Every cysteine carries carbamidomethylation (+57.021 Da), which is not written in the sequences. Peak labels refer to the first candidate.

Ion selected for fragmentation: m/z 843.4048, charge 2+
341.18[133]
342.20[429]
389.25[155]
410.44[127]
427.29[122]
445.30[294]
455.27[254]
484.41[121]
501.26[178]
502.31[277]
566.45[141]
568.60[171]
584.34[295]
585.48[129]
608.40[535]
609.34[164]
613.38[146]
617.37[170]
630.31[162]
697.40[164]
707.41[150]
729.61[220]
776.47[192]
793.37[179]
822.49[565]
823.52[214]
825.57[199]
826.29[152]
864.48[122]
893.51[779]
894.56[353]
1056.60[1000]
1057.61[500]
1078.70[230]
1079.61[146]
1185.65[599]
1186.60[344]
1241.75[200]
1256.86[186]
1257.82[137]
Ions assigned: 445.30: y(4); 608.40: y(5); 707.41: y(6); 822.49: y(7); 893.51: y(8); 1056.60: y(9); 1185.65: y(10); 729.61: y(13)^2; 501.26: b(5); 630.31: b(6); 793.37: b(7); 864.48: b(8); 427.29: y(4)-H2O; 484.41: b(5)-NH3; 613.38: b(6)-NH3; 609.34: y(5)+i; 823.52: y(7)+i; 894.56: y(8)+i; 1057.61: y(9)+i; 1186.60: y(10)+i
Peptide: DLSNAEYADVYGQLK, probability 99%
Mods: none | Calculated monoisotopic mass: 1684.7944 Da | Error: +0.4 ppm | Matched intensity: 63% | Bond coverage: 8 of 14 | Taxon: Thermaerobacillus caldiproteolyticus

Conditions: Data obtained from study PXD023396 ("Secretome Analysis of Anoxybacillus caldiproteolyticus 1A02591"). Source species: Thermaerobacillus caldiproteolyticus. Sample conditions: strain: 1A02591; material: culture supernatant (secretome); medium: casein medium (0.3% casein, 0.2% yeast extract, artificial seawater, pH 7.5); time: 12 h growth at 55°C; extract: TCA/acetone precipitated proteins, trypsin digest; genome: JAEILW000000000. Proteins were digested with trypsin. Fragment spectra were generated by CID and measured on LTQ Orbitrap Elite. Fragments were measured at unit resolution, so match them within 0.5 m/z.